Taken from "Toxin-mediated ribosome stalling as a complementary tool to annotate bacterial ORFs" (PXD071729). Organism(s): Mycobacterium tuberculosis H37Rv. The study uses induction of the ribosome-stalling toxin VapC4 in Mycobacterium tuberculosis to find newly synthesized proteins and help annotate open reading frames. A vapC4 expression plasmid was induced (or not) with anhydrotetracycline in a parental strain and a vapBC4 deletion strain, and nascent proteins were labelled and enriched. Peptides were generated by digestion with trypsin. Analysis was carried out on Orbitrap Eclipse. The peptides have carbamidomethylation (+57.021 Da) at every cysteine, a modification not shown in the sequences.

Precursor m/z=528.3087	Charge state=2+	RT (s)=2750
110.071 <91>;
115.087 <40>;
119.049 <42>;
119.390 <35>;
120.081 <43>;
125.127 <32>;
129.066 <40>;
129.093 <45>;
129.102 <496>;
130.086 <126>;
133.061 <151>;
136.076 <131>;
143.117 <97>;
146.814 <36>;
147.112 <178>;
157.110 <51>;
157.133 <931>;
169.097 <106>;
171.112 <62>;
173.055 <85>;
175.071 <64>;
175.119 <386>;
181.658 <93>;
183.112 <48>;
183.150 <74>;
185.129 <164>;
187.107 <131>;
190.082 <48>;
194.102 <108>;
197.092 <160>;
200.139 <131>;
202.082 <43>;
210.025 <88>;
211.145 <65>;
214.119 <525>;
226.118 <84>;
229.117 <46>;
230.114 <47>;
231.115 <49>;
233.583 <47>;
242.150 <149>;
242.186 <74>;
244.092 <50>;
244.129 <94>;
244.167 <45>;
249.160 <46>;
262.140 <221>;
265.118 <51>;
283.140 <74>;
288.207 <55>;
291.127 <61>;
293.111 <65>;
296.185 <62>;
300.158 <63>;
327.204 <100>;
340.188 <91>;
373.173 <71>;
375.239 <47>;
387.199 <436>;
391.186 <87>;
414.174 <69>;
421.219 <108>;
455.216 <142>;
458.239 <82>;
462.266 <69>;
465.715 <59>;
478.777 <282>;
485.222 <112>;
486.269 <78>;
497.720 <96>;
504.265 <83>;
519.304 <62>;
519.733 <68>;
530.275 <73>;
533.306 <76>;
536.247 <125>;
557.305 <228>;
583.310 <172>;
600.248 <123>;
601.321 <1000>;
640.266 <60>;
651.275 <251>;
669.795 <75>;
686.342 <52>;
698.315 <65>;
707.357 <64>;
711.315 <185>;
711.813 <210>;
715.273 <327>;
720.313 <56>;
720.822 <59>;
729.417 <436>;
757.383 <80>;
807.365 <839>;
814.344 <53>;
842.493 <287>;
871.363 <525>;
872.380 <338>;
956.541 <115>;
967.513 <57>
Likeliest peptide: VNIKPLEDK
Assignment confidence: 99%
Modified residues: none
Elemental formula: C47H82N12O15
Mass error: +0.6 ppm
Intensity explained: 33%
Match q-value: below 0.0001
Source protein: Co-chaperonin GroES (groES, P9WPE5)
Residues: 4-12
Protein's organism: Mycobacterium tuberculosis
Neutral mass: 1054.603 Da
Assignments:
129.10  y1-H2O
130.09  y1-NH3
147.11  y1
197.09  b2-NH3
214.12  b2
244.13  y2-H2O
262.14  y2
327.20  b3
340.19  PLE internal
373.17  y3-H2O
391.19  y3
455.22  PLED internal
478.78  y8^2
504.27  y4
519.30  precursor-H2O^2
583.31  y5-H2O
601.32  y5
729.42  y6
842.49  y7
956.54  y8